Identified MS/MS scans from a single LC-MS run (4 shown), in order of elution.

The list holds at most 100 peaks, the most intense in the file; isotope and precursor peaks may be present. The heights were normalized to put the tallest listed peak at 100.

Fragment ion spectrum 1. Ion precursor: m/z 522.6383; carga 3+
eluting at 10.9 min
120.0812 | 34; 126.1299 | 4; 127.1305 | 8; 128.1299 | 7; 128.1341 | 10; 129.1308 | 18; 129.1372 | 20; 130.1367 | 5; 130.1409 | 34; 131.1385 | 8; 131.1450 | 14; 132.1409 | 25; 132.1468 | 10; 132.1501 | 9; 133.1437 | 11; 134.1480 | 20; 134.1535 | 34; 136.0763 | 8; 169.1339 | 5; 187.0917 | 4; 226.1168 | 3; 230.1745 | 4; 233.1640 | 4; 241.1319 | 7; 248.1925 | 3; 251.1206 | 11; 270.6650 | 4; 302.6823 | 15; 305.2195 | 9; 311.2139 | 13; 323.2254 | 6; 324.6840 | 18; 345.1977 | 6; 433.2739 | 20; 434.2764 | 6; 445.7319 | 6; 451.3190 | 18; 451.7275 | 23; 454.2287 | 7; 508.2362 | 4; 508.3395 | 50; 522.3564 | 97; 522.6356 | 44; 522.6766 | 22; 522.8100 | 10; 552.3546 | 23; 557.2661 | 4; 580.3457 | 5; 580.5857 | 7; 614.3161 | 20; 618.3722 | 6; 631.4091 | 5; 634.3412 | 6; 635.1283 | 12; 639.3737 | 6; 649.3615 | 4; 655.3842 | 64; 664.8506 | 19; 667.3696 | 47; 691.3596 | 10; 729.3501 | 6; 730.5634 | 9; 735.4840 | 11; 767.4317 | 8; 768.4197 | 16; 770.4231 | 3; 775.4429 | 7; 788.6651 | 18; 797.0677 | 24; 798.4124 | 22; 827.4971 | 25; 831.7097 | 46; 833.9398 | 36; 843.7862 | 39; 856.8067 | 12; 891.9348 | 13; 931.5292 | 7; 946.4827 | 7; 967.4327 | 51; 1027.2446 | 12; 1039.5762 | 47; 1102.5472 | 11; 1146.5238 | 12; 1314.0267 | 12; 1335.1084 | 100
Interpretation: [TMTpro]-QFSMFLGK[TMTpro]
Match confidence: almost certain
Assignments:
451.3190 → y1 +K[TMTpro]
508.3395 → y2 +G
311.2139 → y3++ +L
433.2739 → b1 +[TMTpro]-Q
580.3457 → b2 +F
667.3696 → b3 +S
798.4124 → b4 +M
649.3615 → b3-H2O
552.3546 → a2
639.3737 → a3
522.6356 → parent+++
120.0812 → imm. F
126.1299 → reporter ion
127.1305 → reporter ion
128.1299 → reporter ion
128.1341 → reporter ion
129.1308 → reporter ion
129.1372 → reporter ion
130.1367 → reporter ion
130.1409 → reporter ion
131.1385 → reporter ion
131.1450 → reporter ion
132.1409 → reporter ion
132.1468 → reporter ion
132.1501 → reporter ion
133.1437 → reporter ion
134.1480 → reporter ion
134.1535 → reporter ion
434.2764 → b1 isotope

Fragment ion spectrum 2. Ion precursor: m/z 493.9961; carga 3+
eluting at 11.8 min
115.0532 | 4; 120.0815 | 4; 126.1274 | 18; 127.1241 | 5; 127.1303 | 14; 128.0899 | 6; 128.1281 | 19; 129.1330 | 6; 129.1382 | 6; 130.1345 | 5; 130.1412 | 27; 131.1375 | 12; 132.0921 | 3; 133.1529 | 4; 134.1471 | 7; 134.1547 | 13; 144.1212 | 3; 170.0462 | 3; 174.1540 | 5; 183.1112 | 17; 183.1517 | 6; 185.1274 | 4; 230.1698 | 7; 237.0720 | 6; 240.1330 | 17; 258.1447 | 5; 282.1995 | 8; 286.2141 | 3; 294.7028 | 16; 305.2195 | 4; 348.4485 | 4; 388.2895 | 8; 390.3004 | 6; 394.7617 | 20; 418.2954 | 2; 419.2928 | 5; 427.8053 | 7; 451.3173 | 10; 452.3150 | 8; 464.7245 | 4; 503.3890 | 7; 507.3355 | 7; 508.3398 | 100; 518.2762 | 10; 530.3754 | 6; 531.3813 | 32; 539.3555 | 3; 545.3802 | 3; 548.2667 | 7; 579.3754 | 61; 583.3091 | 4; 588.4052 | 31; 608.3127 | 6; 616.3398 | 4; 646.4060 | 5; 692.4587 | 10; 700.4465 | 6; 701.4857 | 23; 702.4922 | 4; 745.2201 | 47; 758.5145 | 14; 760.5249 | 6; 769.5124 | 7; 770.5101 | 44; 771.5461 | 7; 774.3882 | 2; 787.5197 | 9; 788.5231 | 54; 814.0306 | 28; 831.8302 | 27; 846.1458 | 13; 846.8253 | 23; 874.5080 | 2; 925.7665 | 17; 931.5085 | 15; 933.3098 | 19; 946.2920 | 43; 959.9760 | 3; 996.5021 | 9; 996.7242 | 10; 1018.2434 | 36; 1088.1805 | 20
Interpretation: [TMTpro]-LLGLSLAGK[TMTpro]
Match confidence: almost certain
Assignments:
451.3173 → y1 +K[TMTpro]
508.3398 → y2 +G
579.3754 → y3 +A
692.4587 → y4 +L
418.2954 → b1 +[TMTpro]-L
531.3813 → b2 +L
588.4052 → b3 +G
701.4857 → b4 +L
788.5231 → b5 +S
770.5101 → b5-H2O
390.3004 → a1
503.3890 → a2
760.5249 → a5
240.1330 → int GLS-H2O
258.1447 → int GLS
126.1274 → reporter ion
127.1241 → reporter ion
127.1303 → reporter ion
128.1281 → reporter ion
129.1330 → reporter ion
129.1382 → reporter ion
130.1345 → reporter ion
130.1412 → reporter ion
131.1375 → reporter ion
133.1529 → reporter ion
134.1471 → reporter ion
134.1547 → reporter ion
702.4922 → b4 isotope

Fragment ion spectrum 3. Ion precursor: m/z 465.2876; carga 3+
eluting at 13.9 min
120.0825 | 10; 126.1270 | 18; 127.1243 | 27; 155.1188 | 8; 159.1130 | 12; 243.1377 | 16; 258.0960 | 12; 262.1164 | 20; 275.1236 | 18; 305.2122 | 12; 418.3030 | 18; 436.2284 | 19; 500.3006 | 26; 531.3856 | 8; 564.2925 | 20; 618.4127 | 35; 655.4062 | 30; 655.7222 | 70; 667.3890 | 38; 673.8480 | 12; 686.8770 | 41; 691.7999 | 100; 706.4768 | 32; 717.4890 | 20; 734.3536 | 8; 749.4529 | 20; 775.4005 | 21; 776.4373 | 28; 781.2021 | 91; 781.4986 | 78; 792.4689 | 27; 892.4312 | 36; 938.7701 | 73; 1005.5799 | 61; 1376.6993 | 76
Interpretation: [TMTpro]-ILSVLQNFR
Match confidence: highly likely
Assignments:
436.2284 → y3 +NFR
564.2925 → y4 +Q
776.4373 → y6 +VL
418.3030 → b1 +[TMTpro]-I
531.3856 → b2 +L
618.4127 → b3 +S
717.4890 → b4 +V
120.0825 → imm. F
126.1270 → reporter ion
127.1243 → reporter ion

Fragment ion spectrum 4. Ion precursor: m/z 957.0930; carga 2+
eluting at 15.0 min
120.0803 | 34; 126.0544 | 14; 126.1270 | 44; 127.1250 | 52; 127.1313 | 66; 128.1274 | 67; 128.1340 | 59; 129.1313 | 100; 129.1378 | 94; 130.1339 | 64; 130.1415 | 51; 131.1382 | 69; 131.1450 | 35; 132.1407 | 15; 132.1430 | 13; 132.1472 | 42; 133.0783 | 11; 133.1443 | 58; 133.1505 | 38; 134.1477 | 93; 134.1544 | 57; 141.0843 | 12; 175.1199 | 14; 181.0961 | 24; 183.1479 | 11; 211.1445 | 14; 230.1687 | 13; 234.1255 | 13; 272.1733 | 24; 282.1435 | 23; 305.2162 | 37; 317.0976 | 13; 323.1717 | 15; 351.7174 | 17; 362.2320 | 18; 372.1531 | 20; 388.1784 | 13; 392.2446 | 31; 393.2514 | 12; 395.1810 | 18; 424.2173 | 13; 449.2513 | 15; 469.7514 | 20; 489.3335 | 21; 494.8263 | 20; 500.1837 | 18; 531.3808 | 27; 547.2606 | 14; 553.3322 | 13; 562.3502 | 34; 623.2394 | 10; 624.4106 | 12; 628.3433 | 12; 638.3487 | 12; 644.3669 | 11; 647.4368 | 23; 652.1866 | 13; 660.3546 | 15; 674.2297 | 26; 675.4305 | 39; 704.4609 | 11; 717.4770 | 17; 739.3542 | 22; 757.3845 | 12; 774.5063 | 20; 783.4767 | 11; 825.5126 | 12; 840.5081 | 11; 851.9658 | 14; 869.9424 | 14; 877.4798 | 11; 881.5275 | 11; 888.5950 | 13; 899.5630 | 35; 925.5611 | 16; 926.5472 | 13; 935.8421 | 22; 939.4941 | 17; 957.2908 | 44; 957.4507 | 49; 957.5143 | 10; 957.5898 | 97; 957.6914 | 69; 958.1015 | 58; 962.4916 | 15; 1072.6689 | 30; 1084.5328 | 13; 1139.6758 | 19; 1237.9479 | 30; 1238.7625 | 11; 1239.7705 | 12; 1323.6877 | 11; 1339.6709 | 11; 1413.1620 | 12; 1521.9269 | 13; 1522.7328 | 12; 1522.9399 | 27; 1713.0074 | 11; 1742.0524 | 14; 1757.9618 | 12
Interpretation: [TMTpro]-SGLLVLTTPLASLAPR
Match confidence: highly likely
Assignments:
175.1199 → y1 +R
272.1733 → y2 +P
925.5611 → y9
1139.6758 → y11 +LT
1238.7625 → y12 +V
1521.9269 → y15 +GLL
392.2446 → b1 +[TMTpro]-S
562.3502 → b3 +GL
675.4305 → b4 +L
774.5063 → b5 +V
305.2162 → cleaved tag
126.1270 → reporter ion
127.1250 → reporter ion
127.1313 → reporter ion
128.1274 → reporter ion
128.1340 → reporter ion
129.1313 → reporter ion
129.1378 → reporter ion
130.1339 → reporter ion
130.1415 → reporter ion
131.1382 → reporter ion
131.1450 → reporter ion
132.1407 → reporter ion
132.1430 → reporter ion
132.1472 → reporter ion
133.1443 → reporter ion
133.1505 → reporter ion
134.1477 → reporter ion
134.1544 → reporter ion
393.2514 → b1 isotope
1239.7705 → y12 isotope

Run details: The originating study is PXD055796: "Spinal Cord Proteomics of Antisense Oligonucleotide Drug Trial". The sample comes from Homo sapiens. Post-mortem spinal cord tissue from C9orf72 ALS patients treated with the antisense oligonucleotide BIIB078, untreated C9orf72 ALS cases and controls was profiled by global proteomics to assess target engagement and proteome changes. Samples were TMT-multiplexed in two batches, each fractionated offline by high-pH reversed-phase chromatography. Experimental condition: run type: fraction series; material: spinal cord tissue; extract: high-pH reversed-phase peptide fraction; fraction: 55. Digestion: trypsin. Instrument: Orbitrap Astral; fragmentation: HCD.